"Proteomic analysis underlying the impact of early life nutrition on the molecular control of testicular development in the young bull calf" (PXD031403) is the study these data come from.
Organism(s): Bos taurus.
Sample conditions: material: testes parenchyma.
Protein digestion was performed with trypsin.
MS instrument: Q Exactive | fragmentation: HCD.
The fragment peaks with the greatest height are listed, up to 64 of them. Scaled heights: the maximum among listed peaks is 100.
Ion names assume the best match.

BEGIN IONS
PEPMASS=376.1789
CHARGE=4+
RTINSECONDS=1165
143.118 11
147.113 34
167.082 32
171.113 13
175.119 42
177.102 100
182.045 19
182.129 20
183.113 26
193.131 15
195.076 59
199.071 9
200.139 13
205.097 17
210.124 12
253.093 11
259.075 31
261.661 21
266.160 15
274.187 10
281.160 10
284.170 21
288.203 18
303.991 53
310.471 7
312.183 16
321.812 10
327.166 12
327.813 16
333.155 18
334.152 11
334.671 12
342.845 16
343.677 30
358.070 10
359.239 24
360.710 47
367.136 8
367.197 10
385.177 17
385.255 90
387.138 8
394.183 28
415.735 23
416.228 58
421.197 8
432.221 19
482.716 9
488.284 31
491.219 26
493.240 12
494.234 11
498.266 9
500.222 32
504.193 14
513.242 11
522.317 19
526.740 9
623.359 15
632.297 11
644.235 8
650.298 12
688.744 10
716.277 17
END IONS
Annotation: 147.113 -> y1; 284.170 -> y2; 513.242 -> y4; 650.298 -> y5; 394.183 -> y6 2+; 500.222 -> y8 2+; 205.097 -> b2; 333.155 -> b3; 432.221 -> b4; 266.160 -> y2-H2O; 632.297 -> y5-H2O; 385.177 -> y6-H2O 2+; 491.219 -> y8-H2O 2+; 526.740 -> y9-H2O 2+; 177.102 -> a2; 367.136 -> int(HND); 504.193 -> int(DHHN); 716.277 -> int(PDHHND)
Peptide call: GFQVAPDHHNDHK
Confidence: almost certain, 99%
Elemental formula: C65H92N22O20 | Calculated monoisotopic mass: 1500.6858 Da | Precursor error: +0.4 ppm | Bonds covered: 9 of 12 | Organism: Bos taurus | Precursor neutral mass: 1500.686 Da | Stretches of unproven order: G1-F2, P6-D7, N10-D11